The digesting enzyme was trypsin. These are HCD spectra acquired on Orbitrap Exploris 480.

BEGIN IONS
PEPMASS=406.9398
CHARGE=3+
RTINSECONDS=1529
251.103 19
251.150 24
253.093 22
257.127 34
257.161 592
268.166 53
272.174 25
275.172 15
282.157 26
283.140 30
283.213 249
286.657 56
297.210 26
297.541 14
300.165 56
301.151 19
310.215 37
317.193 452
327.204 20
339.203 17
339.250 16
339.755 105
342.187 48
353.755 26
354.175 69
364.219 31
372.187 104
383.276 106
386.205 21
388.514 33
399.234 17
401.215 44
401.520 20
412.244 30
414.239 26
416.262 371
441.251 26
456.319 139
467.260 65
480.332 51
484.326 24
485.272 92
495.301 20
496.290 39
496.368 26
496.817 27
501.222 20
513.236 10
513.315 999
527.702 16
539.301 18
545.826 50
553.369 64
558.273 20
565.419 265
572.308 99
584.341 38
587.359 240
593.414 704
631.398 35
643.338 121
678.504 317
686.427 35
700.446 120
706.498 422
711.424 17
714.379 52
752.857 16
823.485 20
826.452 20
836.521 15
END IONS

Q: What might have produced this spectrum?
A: LLRPLLPVAAR
How sure: high

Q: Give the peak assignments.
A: y5++ (257.161) | int(PVA) (268.166) | b5++ (297.210) | y3-NH3 (300.165) | int(LPV) (310.215) | y3 (317.193) | int(PVAA) (339.203) | b6++ (353.755) | b3 (383.276) | y4-NH3 (399.234) | y4 (416.262) | b4 (480.332) | y5-NH3 (496.290) | y9++ (496.817) | y5 (513.315) | y10++ (553.369) | a5 (565.419) | b5 (593.414) | a6 (678.504) | b6 (706.498)

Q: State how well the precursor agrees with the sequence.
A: The calculated m/z equals 406.9397; accordingly, the error equals +0.3 ppm.

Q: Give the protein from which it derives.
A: (2Fe-2S)-binding protein (BHS09_32595, A0AAE6G5Y3), residues 268 to 278; the same sequence is also encoded elsewhere (other genes: 1).